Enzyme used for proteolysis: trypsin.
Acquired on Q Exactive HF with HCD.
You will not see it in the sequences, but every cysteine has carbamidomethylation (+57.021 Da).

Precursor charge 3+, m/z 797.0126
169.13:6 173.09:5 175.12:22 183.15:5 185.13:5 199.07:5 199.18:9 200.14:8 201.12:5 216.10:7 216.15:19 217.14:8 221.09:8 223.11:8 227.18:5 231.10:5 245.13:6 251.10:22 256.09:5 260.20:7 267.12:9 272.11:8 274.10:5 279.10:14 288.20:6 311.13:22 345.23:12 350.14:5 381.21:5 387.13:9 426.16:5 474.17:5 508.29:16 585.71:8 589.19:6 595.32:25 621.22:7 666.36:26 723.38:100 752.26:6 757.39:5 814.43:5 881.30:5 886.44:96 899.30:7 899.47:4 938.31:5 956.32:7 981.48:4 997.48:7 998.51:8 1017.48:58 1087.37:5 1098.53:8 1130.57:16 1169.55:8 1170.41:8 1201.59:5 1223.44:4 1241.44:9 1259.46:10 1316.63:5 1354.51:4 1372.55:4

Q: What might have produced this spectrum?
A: ESGMSDYEGMTALMYGASYGLR
Certainty: 99%
Other contenders: none in contention

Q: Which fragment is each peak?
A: 173.09: internal TA | 175.12: y1 | 185.13: internal AL | 199.07: b2-H2O | 216.10: internal GAS | 217.14: internal LM-CO | 221.09: internal YG | 223.11: internal SY-CO | 245.13: internal LM | 251.10: internal SY | 256.09: b3-H2O | 274.10: b3 | 279.10: internal DY | 288.20: y2 | 345.23: y3 | 350.14: internal YEG | 387.13: b4-H2O | 474.17: b5-H2O | 508.29: y4 | 589.19: b6-H2O | 595.32: y5 | 666.36: y6 | 723.38: y7 | 752.26: b7-H2O | 881.30: b8-H2O | 886.44: y8 | 899.30: b8 | 938.31: b9-H2O | 1017.48: y9 | 1087.37: b10 | 1130.57: y10 | 1170.41: b11-H2O | 1241.44: b12-H2O | 1259.46: b12 | 1372.55: b13

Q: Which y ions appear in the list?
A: y1, y2, y3, y4, y5, y6, y7, y8, y9 and y10.